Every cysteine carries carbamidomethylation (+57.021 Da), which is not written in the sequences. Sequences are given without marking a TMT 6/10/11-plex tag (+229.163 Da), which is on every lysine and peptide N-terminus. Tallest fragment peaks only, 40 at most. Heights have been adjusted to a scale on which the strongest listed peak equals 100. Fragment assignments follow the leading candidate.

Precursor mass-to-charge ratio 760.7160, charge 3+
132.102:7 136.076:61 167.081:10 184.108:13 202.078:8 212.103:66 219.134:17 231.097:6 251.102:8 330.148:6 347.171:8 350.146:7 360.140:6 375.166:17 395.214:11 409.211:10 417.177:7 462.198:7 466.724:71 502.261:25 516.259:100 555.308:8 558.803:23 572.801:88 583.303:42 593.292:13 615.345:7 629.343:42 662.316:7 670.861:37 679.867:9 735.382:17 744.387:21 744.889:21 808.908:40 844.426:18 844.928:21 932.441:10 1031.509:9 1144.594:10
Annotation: 132.102 is y1, 219.134 is y2, 593.292 is y5, 583.303 is b3, 409.211 is b5(2+), 932.441 is b6, 466.724 is b6(2+), 1031.509 is b7, 516.259 is b7(2+), 1144.594 is b8, 572.801 is b8(2+), 629.343 is b9(2+), 679.867 is b10(2+), 744.387 is b11(2+), 808.908 is b12(2+), 844.426 is b13(2+), 670.861 is b10-H2O(2+), 735.382 is b11-H2O(2+), 555.308 is a3, 184.108 is int. PN-CO, 212.103 is int. PN, 231.097 is int. TQ[Deamidated], 251.102 is int. YS, 350.146 is int. PHD, 360.140 is int. TQ[Deamidated]E, 375.166 is int. PNY, 462.198 is int. PNYS, 136.076 is immonium Y, 744.889 is b11(2+)+i, 844.928 is b13(2+)+i
Best hit: ESHPHDVIITQ[Deamidated]EAPNYSL (prob. 98%)
Modifications: deamidation on Q11
Chemical formula: C98[13C]4H155N24[15N]O34
Theoretical neutral mass: 2279.1273 Da
Precursor mass error: -0.5 ppm
Explained intensity: 88%
Bond coverage: 12 of 17
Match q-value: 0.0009

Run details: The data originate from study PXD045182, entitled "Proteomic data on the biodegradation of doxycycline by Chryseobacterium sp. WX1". The sample was taken from Chryseobacterium sp. P567. Experimental condition: strain: WX1; material: cells; time: 24 h; medium: doxycycline degradation medium. The proteins underwent trypsin digestion. The mass spectrometer used was Orbitrap Exploris 480, with HCD as the fragmentation method.